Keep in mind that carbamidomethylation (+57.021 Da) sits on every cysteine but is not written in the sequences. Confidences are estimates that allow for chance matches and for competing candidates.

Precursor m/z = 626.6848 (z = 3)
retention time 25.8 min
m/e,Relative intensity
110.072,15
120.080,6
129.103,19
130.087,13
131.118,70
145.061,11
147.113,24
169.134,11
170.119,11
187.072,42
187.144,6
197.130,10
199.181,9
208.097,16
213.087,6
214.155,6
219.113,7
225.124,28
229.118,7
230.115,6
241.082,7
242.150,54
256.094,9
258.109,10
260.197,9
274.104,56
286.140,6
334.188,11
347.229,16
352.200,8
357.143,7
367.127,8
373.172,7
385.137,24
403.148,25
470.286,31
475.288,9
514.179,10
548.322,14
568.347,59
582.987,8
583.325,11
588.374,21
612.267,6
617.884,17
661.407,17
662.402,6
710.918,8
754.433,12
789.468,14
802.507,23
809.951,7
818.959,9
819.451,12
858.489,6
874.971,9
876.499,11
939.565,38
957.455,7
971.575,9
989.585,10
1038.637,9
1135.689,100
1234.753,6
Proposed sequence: LQESGEVPVHK[hydroxyisobutyryl]LQSLK 0.90
Modifications: hydroxyisobutyrylation on K11
Elemental formula: C83H140N22O27
Theoretical neutral mass: 1877.0258 Da
Precursor error: +3.6 ppm
Bond coverage: 13 of 15
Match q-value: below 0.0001
From protein: Protein lin-7 homolog A (Lin7a, Q8JZS0)
Protein's organism: Mus musculus
Precursor neutral mass: 1877.033 Da
Residues whose order the peaks leave open: L1-Q2, G5-E6
Assigned peaks:
147.113  y1
260.197  y2
347.229  y3
475.288  y4
588.374  y5
802.507  y6
939.565  y7
470.286  y7++
1038.637  y8
1135.689  y9
568.347  y9++
1234.753  y10
617.884  y10++
710.918  y12++
754.433  y13++
818.959  y14++
242.150  b2
129.103  y1-H2O
130.087  y1-NH3
809.951  y14-H2O++
225.124  b2-NH3
214.155  a2
145.061  internal-SG
169.134  internal-VP-CO
187.072  internal-GE
197.130  internal-VP
229.118  internal-EV
230.115  internal-QE-CO
256.094  internal-ESG-H2O
258.109  internal-QE
274.104  internal-ESG
286.140  internal-GEV
334.188  internal-PVH
352.200  internal-HK[hydroxyisobutyryl]
373.172  internal-SGEV
403.148  internal-ESGE
548.322  internal-PVHK[hydroxyisobutyryl]
661.407  internal-PVHK[hydroxyisobutyryl]L
789.468  internal-PVHK[hydroxyisobutyryl]LQ
110.072  immonium H

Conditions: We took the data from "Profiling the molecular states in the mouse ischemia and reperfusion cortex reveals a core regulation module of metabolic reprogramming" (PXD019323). Biological source: Mus musculus. The sample was digested using trypsin. Recorded with HCD fragmentation (instrument: Q Exactive Plus).